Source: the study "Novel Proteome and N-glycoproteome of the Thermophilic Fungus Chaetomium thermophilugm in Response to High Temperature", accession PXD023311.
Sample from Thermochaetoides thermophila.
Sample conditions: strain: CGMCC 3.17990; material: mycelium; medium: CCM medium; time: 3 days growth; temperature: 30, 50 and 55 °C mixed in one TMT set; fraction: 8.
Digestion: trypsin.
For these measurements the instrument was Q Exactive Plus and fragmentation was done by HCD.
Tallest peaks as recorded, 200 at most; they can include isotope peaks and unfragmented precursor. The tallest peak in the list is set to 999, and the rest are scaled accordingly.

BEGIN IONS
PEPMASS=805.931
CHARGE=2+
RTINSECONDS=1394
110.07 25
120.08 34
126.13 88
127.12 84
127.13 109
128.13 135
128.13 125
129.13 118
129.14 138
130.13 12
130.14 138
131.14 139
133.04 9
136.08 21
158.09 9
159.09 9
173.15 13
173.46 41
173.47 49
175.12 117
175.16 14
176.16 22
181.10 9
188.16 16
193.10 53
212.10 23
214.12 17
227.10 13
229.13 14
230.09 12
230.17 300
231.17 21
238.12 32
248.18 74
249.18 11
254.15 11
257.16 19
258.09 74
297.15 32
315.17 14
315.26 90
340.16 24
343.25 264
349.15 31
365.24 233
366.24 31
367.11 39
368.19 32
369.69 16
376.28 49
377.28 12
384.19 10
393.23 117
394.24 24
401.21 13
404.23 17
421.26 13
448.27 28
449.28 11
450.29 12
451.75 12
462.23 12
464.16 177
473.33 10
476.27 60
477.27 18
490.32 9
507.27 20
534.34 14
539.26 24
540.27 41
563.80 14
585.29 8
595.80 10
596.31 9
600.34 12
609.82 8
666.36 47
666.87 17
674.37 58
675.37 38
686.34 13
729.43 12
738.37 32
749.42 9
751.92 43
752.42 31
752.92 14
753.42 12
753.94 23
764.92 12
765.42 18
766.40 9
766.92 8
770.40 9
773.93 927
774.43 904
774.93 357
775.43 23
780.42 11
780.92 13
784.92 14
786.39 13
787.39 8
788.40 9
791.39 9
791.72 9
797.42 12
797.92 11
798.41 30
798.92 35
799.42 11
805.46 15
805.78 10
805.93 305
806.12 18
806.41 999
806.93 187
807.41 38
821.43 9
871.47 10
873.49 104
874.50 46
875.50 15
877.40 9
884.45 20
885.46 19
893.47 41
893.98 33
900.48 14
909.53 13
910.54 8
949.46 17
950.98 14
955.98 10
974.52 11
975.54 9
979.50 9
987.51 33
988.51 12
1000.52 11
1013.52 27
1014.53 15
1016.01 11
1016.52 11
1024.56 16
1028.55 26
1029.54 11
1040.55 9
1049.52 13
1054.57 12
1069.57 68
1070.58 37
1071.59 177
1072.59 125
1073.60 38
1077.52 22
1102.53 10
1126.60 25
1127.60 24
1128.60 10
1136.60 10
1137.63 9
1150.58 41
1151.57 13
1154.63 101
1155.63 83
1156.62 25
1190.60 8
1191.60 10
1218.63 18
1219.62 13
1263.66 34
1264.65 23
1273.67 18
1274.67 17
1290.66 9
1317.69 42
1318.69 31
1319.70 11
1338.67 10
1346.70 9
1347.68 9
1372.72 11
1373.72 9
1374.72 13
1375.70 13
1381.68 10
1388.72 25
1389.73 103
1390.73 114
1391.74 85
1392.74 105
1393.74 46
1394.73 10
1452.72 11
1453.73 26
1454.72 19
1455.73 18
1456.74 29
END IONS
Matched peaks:
175.12,y1 +R
421.26,y3 +FV
534.34,y4 +L
873.49,y7 +PNQ
974.52,y8 +T
1071.59,y9 +P
1218.63,y10 +M[+15.9949]
609.82,y10^2
393.23,b1 +[+229.1629]-Y
540.27,b2 +M[+15.9949]
738.37,b4 +PT
949.46,b6 +PN
1077.52,b7 +Q
1190.60,b8 +L
158.09,y1-NH3
257.16,y2-NH3
404.23,y3-NH3
1054.57,y9-NH3
1154.63,y10-CH4SO
476.27,b2-CH4SO
674.37,b4-CH4SO
885.46,b6-CH4SO
1013.52,b7-CH4SO
1126.60,b8-CH4SO
1273.67,b9-CH4SO
365.24,a1
1049.52,a7
773.93,precursor-CH4SO^2
797.42,precursor-NH3^2
805.93,precursor^2
340.16,int(PNQ)
120.08,imm. F
136.08,imm. Y
230.17,whole tag
126.13,tag reporter
127.12,tag reporter
127.13,tag reporter
128.13,tag reporter
128.13,tag reporter
129.13,tag reporter
129.14,tag reporter
130.13,tag reporter
130.14,tag reporter
131.14,tag reporter
231.17,whole tag 13C
366.24,a1 13C
394.24,b1 13C
477.27,b2-CH4SO 13C
675.37,b4-CH4SO 13C
774.43,precursor-CH4SO^2 13C
774.93,precursor-CH4SO^2 13C2
775.43,precursor-CH4SO^2 13C3
797.92,precursor-NH3^2 13C
874.50,y7 13C
875.50,y7 13C2
1014.53,b7-CH4SO 13C
1072.59,y9 13C
1073.60,y9 13C2
1127.60,b8-CH4SO 13C
1128.60,b8-CH4SO 13C2
1155.63,y10-CH4SO 13C
1191.60,b8 13C
1219.62,y10 13C
1274.67,b9-CH4SO 13C
Suggested sequence: [+229.1629]-YM[+15.9949]PTPNQLFVR
Chance of being right: 99%
Other candidates: none found
Modified residues: a TMT 6/10/11-plex tag on the N-terminus and oxidation on M2 | Monoisotopic mass: 1609.8489 Da | Bond coverage: 8 of 10 | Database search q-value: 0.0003 | Species: Chaetomium thermophilum